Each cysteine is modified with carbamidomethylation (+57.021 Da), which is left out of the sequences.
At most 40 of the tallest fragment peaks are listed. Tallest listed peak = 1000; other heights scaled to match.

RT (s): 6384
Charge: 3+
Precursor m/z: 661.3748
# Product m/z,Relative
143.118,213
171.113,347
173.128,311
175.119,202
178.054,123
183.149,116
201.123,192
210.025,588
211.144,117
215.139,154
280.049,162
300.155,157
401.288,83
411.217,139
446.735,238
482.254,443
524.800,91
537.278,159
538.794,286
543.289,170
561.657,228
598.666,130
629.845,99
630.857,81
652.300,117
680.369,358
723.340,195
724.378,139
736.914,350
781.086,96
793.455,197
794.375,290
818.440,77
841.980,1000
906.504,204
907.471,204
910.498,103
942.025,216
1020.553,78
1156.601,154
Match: VAEPLITLAKEDSVANRR - 90%
Formula: C85H148N26O28
Precursor error: +3.5 ppm
Intensity explained: 41%
Backbone bonds with an ion: 8 of 17
Protein's organism: Pseudomonas aeruginosa
Peak identities:
- a2, 143.118
- b2, 171.113
- y1, 175.119
- b3, 300.155
- y15(3+), 561.657
- y11(2+), 629.845
- y12(2+), 680.369
- y13(2+), 736.914
- y14(2+), 793.455
- y15(2+), 841.980
- y16(2+), 906.504
- y17(2+), 942.025

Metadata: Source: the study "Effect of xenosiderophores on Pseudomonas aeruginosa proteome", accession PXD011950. Source organism: Pseudomonas aeruginosa PAO1. Sample conditions: strain: PAO1; material: cell lysate; medium: iron-starvation medium. Proteolysis was carried out with trypsin. For these measurements the instrument was Q Exactive.